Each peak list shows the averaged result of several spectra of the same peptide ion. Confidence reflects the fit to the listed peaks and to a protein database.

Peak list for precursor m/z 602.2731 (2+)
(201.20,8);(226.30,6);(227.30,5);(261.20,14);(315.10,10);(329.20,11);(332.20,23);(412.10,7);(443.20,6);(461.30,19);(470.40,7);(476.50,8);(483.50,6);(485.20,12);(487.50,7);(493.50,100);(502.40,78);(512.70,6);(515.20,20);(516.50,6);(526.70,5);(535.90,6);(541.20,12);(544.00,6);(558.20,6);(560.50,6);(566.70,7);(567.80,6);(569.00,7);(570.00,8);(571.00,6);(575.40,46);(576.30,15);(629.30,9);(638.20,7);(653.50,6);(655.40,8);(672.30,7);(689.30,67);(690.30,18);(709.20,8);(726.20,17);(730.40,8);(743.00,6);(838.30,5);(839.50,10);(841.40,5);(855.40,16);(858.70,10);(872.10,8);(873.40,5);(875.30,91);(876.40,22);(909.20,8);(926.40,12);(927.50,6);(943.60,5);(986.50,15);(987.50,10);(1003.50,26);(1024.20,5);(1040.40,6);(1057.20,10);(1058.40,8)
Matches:
#1 AEQWNNEANK, probability 0.99
Modifications: none
Molecular formula: C50H74N16O19
Calculated mass: 1202.5316 Da
Share of listed intensity explained: 70%
Protein: Uncharacterized membrane protein C16E9.09c (SPBC16E9.09c, O14324)
Protein positions: 48-57
Assigned peaks: 261.20 (y(2)), 332.20 (y(3)), 461.30 (y(4)), 575.40 (y(5)), 689.30 (y(6)), 875.30 (y(7)), 1003.50 (y(8)), 502.40 (y(8)^2), 201.20 (b(2)), 329.20 (b(3)), 515.20 (b(4)), 629.30 (b(5)), 315.10 (y(3)-17), 443.20 (y(4)-18), 672.30 (y(6)-17), 986.50 (y(8)-17), 493.50 (y(8)-18^2), 855.40 (b(7)-17), 926.40 (b(8)-17), 1040.40 (b(9)-17), 576.30 (y(5) M+1), 690.30 (y(6) M+1), 876.40 (y(7) M+1), 927.50 (b(8)-17 M+1), 987.50 (y(8)-17 M+1)

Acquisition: Organism of origin: Schizosaccharomyces pombe. Acquired with CID fragmentation. Fragment m/z values are accurate only to about 0.5.